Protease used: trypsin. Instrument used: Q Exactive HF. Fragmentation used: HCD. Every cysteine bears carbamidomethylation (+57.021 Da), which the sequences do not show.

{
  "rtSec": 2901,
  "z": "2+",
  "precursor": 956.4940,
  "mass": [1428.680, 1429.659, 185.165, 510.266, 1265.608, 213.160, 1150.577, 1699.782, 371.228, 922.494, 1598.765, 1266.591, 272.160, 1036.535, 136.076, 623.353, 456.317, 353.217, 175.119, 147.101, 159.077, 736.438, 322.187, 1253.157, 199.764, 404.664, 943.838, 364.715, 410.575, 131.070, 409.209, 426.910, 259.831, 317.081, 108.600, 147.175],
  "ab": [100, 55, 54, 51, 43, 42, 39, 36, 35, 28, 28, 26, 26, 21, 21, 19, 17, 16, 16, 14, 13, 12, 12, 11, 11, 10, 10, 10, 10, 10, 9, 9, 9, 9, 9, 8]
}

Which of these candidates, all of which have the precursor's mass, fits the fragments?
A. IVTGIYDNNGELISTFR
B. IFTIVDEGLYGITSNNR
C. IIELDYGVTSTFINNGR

A
b and y ions with a match: 13 for A, 1 for B and 1 for C.

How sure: very strong
Ions assigned: 136.076 Imm-Y | 159.077 int. TG | 175.119 y1+ | 185.165 a2+ | 213.160 b2+ | 272.160 int. TGI | 322.187 y2+ | 353.217 b4-H2O+ | 371.228 b4+ | 510.266 y4+ | 623.353 y5+ | 736.438 y6+ | 922.494 y8+ | 1036.535 y9+ | 1150.577 y10+ | 1265.608 y11+ | 1428.680 y12+ | 1598.765 y14+